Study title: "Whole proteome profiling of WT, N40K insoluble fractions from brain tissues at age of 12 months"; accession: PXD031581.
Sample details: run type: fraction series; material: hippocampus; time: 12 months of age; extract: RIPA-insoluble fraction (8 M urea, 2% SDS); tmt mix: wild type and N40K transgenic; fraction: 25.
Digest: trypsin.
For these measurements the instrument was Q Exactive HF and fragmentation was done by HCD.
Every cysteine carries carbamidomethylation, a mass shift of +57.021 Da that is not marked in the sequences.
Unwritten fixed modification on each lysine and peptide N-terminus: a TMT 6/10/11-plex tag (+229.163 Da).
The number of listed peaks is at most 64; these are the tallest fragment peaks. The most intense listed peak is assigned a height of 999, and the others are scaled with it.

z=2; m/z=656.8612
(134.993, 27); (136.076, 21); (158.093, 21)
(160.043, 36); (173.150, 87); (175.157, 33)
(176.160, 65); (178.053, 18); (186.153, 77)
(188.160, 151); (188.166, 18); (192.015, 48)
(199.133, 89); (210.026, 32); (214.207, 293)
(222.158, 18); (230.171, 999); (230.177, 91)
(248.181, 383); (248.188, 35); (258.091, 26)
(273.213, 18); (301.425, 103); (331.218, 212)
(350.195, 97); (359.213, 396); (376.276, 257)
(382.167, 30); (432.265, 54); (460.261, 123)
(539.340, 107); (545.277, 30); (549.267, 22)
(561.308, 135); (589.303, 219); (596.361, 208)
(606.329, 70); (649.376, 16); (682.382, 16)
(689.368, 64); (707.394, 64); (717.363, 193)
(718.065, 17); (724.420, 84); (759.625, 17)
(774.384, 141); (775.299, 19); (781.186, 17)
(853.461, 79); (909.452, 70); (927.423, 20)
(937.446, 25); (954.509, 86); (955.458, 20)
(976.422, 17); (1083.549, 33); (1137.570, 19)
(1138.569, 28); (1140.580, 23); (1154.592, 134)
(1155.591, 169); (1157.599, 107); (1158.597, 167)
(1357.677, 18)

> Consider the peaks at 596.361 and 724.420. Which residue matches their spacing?
The interval measures 128.059 and matches glutamine (Q), residue mass 128.059.

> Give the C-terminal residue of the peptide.
Lysine [K].

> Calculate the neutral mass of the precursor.
1311.708 Da. Working: subtract the proton mass 1.00728 from the m/z, then multiply by 2.

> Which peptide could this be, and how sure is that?
ETEQGYK
Match probability: 0.99

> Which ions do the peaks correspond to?
230.171 is cleaved tag, 359.213 is b1, 376.276 is y1, 589.303 is b3, 331.218 is a1, 596.361 is y3, 717.363 is b4, 774.384 is b5, 561.308 is a3, 460.261 is b2, 539.340 is y2, 954.509 is y6, 724.420 is y4, 853.461 is y5, 909.452 is a6, 689.368 is a4, 707.394 is y4-NH3, 432.265 is a2, 937.446 is b6, 136.076 is imm Y

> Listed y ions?
y1, y2, y3, y4, y5 and y6.